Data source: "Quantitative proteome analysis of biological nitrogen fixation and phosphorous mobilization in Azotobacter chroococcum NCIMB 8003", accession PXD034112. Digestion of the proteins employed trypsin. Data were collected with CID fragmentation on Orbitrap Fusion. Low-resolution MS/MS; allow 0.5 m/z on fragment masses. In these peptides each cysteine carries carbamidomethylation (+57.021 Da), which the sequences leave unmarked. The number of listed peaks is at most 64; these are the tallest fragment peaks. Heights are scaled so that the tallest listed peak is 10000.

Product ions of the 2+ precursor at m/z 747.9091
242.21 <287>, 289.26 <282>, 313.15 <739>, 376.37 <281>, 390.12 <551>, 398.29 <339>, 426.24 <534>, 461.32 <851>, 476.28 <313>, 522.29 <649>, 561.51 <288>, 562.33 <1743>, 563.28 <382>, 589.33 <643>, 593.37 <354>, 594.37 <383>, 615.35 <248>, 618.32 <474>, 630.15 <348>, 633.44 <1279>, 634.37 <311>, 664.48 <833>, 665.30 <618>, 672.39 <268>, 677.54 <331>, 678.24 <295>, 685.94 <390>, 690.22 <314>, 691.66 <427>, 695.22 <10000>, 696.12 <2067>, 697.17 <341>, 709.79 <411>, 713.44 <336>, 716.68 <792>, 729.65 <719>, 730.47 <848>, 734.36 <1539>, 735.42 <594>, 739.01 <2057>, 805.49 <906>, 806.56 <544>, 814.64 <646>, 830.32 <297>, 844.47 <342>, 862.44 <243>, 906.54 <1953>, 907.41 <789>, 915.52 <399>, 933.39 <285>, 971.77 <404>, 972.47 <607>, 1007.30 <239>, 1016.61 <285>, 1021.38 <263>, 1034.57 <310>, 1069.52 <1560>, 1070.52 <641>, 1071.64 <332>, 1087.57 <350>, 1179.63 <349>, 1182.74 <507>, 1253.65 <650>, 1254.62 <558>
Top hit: IQALYTATATATGGR - secure
Formula: C64H107N19O22 | Error: +13.3 ppm | Intensity explained: 47%
Peaks accounted for:
m/z 739.01: parent-H2O 2+
m/z 906.54: y10
m/z 562.33: y6
m/z 1069.52: y11
m/z 734.36: y8
m/z 633.44: y7
m/z 805.49: y9
m/z 461.32: y5
m/z 907.41: y10 isotope
m/z 313.15: b3
m/z 1253.65: y13
m/z 589.33: b5
m/z 1070.52: y11 isotope
m/z 735.42: y8 isotope
m/z 1254.62: y13 isotope
m/z 390.12: y4
m/z 806.56: y9 isotope
m/z 426.24: b4
m/z 1182.74: y12
m/z 915.52: b9-H2O
m/z 563.28: y6 isotope
m/z 1087.57: b11-H2O
m/z 844.47: b8-H2O
m/z 398.29: a4
m/z 634.37: y7 isotope
m/z 1034.57: b10
m/z 242.21: b2
m/z 1016.61: b10-H2O
m/z 289.26: y3
m/z 672.39: b6-H2O
m/z 615.35: y7-H2O
m/z 862.44: b8